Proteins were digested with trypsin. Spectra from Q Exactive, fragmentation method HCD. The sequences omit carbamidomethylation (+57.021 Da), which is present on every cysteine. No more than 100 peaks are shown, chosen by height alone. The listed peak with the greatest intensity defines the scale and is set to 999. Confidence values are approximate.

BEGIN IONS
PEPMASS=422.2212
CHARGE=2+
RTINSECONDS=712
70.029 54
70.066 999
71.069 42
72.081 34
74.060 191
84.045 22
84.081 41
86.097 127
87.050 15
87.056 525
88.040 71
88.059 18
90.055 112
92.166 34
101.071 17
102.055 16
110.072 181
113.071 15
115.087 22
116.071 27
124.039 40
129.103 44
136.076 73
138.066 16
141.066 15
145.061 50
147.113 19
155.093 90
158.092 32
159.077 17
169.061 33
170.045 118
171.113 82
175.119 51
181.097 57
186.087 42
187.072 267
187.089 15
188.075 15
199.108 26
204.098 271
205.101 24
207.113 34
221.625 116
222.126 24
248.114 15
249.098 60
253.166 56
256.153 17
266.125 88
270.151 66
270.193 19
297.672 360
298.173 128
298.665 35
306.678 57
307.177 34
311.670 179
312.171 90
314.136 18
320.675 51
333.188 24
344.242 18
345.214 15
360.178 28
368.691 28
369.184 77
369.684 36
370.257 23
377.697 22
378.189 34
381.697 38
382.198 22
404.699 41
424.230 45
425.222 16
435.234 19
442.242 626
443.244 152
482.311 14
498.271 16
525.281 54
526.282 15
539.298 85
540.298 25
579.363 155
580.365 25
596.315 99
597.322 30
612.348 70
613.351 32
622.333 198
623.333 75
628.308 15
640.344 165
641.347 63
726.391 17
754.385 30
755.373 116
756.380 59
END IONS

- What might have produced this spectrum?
  LRGDPTNA (0.90)

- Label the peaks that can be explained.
  70.066 -> imm P | 71.069 -> imm P isotope | 74.060 -> imm T | 86.097 -> imm L/I | 87.056 -> imm N | 88.040 -> imm D | 88.059 -> imm N isotope | 90.055 -> y1+ | 171.113 -> PT-CO internal | 181.097 -> PT-H2O internal | 186.087 -> y2-H2O+ | 187.072 -> y2-NH3+ | 187.089 -> y2-H2O+ isotope | 188.075 -> y2-NH3+ isotope | 199.108 -> PT internal | 204.098 -> y2+ | 205.101 -> y2+ isotope | 221.625 -> b4++ | 222.126 -> b4++ isotope | 253.166 -> b2-NH3+ | 270.151 -> b5++ | 270.193 -> b2+ | 311.670 -> b6-H2O++ | 312.171 -> b6-H2O++ isotope | 314.136 -> DPT internal | 320.675 -> b6++ | 368.691 -> b7-H2O++ | 369.184 -> b7-NH3++ | 369.684 -> b7-NH3++ isotope | 377.697 -> b7++ | 424.230 -> b4-H2O+ | 442.242 -> b4+ | 443.244 -> b4+ isotope | 539.298 -> b5+ | 540.298 -> b5+ isotope | 612.348 -> a6+ | 613.351 -> a6+ isotope | 622.333 -> b6-H2O+ | 623.333 -> b6-H2O+ isotope | 640.344 -> b6+ | 641.347 -> b6+ isotope | 726.391 -> a7+ | 754.385 -> b7+

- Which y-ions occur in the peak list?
  y1 and y2.